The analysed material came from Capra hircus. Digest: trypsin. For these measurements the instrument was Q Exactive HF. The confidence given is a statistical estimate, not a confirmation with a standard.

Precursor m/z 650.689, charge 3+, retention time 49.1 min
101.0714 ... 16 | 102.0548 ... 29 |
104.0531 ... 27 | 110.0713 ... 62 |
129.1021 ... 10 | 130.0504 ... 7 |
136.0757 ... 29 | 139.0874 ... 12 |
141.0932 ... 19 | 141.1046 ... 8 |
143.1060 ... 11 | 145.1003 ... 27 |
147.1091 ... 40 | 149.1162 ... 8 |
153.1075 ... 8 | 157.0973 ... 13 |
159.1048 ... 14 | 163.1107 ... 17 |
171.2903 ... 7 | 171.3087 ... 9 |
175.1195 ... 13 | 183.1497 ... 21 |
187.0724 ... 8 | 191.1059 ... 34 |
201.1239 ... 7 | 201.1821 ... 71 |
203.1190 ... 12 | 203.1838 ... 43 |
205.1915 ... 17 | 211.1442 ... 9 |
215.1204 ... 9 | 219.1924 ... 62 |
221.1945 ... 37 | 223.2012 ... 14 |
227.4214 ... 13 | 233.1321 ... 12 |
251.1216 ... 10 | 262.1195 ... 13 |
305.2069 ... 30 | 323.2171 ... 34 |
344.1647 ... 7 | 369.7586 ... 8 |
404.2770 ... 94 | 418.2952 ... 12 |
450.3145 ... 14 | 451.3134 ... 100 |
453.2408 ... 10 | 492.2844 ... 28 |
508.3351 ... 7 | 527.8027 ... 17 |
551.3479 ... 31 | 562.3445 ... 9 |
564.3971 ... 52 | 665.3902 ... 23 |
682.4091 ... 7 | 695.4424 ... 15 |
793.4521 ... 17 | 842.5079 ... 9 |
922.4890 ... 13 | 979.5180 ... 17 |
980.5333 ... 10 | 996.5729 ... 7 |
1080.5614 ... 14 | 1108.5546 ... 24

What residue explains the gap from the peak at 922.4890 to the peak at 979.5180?
The spacing of 57.0290 matches glycine (G), whose residue mass is 57.0215.

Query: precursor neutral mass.
Result 1949.045 Da; calc: (m/z − 1.00728) × 3.

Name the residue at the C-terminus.
K, that is, lysine.

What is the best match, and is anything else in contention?
[iTRAQ8plex]-VFNQEGEFMLK[iTRAQ8plex]
Confidence: confident
Next best: none in contention

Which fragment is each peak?
101.0714 immonium Q, 102.0548 immonium E, 104.0531 immonium M, 404.2770 b1, 451.3134 y1, 551.3479 b2, 564.3971 y2, 665.3902 b3, 695.4424 y3, 793.4521 b4, 842.5079 y4, 922.4890 b5, 979.5180 b6, 1080.5614 a7, 1108.5546 b7

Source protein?
Tripartite motif-containing protein 2 (TRIM2, A0A452FDC4), residues 648 to 658.

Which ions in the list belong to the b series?
b1, b2, b3, b4, b5, b6 and b7.

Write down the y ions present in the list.
y1, y2, y3 and y4.

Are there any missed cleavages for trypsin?
None were missed.